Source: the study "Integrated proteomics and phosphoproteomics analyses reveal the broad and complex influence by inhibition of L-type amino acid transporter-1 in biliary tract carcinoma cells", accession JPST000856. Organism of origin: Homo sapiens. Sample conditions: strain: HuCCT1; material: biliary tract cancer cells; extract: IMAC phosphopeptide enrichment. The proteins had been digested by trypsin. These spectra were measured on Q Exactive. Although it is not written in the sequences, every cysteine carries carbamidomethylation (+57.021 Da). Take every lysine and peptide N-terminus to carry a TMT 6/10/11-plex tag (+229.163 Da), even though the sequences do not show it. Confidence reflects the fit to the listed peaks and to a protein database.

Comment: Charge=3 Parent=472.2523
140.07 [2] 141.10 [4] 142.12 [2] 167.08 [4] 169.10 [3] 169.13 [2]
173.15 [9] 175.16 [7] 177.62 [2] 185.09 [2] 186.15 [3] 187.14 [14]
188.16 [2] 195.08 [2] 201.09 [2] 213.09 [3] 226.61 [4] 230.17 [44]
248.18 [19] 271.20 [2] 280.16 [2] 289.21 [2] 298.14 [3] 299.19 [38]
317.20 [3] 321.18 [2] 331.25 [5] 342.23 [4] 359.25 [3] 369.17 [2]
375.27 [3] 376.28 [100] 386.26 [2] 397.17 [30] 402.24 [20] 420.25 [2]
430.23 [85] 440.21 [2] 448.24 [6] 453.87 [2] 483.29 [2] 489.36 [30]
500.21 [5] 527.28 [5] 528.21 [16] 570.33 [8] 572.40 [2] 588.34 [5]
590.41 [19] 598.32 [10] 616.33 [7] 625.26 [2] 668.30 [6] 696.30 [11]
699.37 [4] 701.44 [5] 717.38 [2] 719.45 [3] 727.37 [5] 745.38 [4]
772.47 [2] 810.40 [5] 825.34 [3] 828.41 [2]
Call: S[Phospho]MPAETIK (prob. 0.99)
Modifications: phosphorylation on S1 | Mass error: +0.4 ppm | Intensity explained: 66% | Protein match: Protein bicaudal C homolog 1 (BICC1, Q9H694) | Position in protein: 766-773 | Species: Homo sapiens
Annotation:
140.07 [2][?] 141.10 [4][internal-PA-CO] 142.12 [2][?] 167.08 [4][?] 169.10 [3][internal-PA] 169.13 [2][?]
173.15 [9][?] 175.16 [7][?] 177.62 [2][?] 185.09 [2][?] 186.15 [3][?] 187.14 [14][?]
188.16 [2][?] 195.08 [2][?] 201.09 [2][internal-AE] 213.09 [3][?] 226.61 [4][?] 230.17 [44][tag ion]
248.18 [19][?] 271.20 [2][?] 280.16 [2][?] 289.21 [2][?] 298.14 [3][internal-PAE] 299.19 [38][?]
317.20 [3][?] 321.18 [2][?] 331.25 [5][?] 342.23 [4][?] 359.25 [3][y1-NH3] 369.17 [2][a1]
375.27 [3][?] 376.28 [100][y1] 386.26 [2][?] 397.17 [30][b1] 402.24 [20][?] 420.25 [2][?]
430.23 [85][b2-H3PO4] 440.21 [2][?] 448.24 [6][?] 453.87 [2][?] 483.29 [2][?] 489.36 [30][y2]
500.21 [5][a2] 527.28 [5][b3-H3PO4] 528.21 [16][b2] 570.33 [8][?] 572.40 [2][y3-H2O] 588.34 [5][?]
590.41 [19][y3] 598.32 [10][b4-H3PO4] 616.33 [7][?] 625.26 [2][b3] 668.30 [6][a4] 696.30 [11][b4]
699.37 [4][?] 701.44 [5][y4-H2O] 717.38 [2][?] 719.45 [3][y4] 727.37 [5][b5-H3PO4] 745.38 [4][?]
772.47 [2][y5-H2O] 810.40 [5][?] 825.34 [3][b5] 828.41 [2][b6-H3PO4]